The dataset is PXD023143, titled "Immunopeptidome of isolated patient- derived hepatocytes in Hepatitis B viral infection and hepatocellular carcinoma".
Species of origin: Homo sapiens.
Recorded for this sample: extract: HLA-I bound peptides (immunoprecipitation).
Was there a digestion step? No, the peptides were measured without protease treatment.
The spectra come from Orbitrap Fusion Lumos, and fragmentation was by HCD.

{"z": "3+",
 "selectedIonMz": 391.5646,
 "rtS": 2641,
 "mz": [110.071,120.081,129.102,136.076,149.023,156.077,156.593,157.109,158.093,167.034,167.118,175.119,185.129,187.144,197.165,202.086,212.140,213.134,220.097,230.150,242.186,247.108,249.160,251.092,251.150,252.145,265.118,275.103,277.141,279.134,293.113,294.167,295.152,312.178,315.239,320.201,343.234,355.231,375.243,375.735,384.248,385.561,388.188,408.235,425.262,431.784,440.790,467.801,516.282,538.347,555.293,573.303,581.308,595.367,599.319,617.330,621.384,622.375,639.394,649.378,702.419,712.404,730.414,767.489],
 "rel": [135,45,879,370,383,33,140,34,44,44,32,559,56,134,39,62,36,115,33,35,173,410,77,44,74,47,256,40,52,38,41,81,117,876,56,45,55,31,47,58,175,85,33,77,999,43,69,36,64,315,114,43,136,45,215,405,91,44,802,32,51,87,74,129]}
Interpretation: EYLKTILHR 99%
PTMs: none; Chemical formula: C54H89N15O14; Calculated mass: 1171.6713 Da; Share of listed intensity explained: 67%; Bond coverage: 7 of 8; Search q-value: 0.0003; From protein: Serine/threonine-protein phosphatase 2A 56 kDa regulatory subunit beta isoform (PPP2R5B, Q15173)
Matched peaks: 110.07 immonium H | 136.08 immonium Y | 156.59 y2++ | 157.11 y1-H2O | 158.09 y1-NH3 | 175.12 y1 | 212.14 internal KT-H2O | 213.13 y3++ | 230.15 internal KT | 242.19 internal LK | 251.15 internal LH | 265.12 a2 | 275.10 b2-H2O | 293.11 b2 | 294.17 y2-H2O | 295.15 y2-NH3 | 312.18 y2 | 320.20 y5++ | 343.23 internal LKT | 375.24 y6-H2O++ | 375.74 y6-NH3++ | 384.25 y6++ | 385.56 precursor-H2O+++ | 388.19 b3-H2O | 408.24 y3-NH3 | 425.26 y3 | 431.78 y7-H2O++ | 440.79 y7++ | 516.28 b4-H2O | 538.35 y4 | 617.33 b5-H2O | 621.38 y5-H2O | 639.39 y5 | 730.41 b6-H2O | 767.49 y6